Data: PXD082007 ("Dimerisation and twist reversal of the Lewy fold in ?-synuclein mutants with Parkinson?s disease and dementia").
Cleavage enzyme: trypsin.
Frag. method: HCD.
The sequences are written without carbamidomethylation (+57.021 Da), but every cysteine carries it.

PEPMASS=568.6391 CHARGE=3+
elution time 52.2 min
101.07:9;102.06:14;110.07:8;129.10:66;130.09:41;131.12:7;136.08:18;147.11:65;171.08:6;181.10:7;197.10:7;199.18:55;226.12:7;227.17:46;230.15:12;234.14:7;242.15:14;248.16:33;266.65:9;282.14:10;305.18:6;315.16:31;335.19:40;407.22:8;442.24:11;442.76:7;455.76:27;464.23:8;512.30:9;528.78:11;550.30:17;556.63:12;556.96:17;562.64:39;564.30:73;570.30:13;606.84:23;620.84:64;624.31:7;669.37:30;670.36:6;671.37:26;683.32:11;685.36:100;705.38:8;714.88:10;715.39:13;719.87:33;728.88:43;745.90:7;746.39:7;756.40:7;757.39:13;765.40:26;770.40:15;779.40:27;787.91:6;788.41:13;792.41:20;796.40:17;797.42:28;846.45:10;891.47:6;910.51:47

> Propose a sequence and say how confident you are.
GRGSRDALVSGALESTK (confidence 0.99)

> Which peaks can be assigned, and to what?
imm. E at 102.06, y1-H2O at 129.10, y1-NH3 at 130.09, y1 at 147.11, b2-NH3 at 197.10, y2-H2O at 230.15, internal GAL at 242.15, y2 at 248.16, b6++ at 315.16, y3 at 335.19, b8++ at 407.22, y4 at 464.23, b11++ at 528.78, prec-H2O+++ at 562.64, b12++ at 564.30, b13++ at 620.84, b7-NH3 at 683.32, b14++ at 685.36, y7 at 705.38, b15-H2O++ at 719.87, b15++ at 728.88, y15++ at 745.90, y15++ M+1 at 746.39, b16-H2O++ at 770.40, b16++ at 779.40, y8 at 792.41, b8-NH3 at 796.40, y9 at 891.47

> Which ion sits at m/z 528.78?
m/z 528.78 represents b11++, namely the first 11 residues (GRGSRDALVSG), charge 2+.

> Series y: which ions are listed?
y1, y2, y3, y4, y7, y8, y9 and y15.

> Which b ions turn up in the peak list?
b6, b8, b11, b12, b13, b14, b15 and b16.

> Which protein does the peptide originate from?
Breakpoint cluster region protein (BCR, P11274), residues 470 to 486.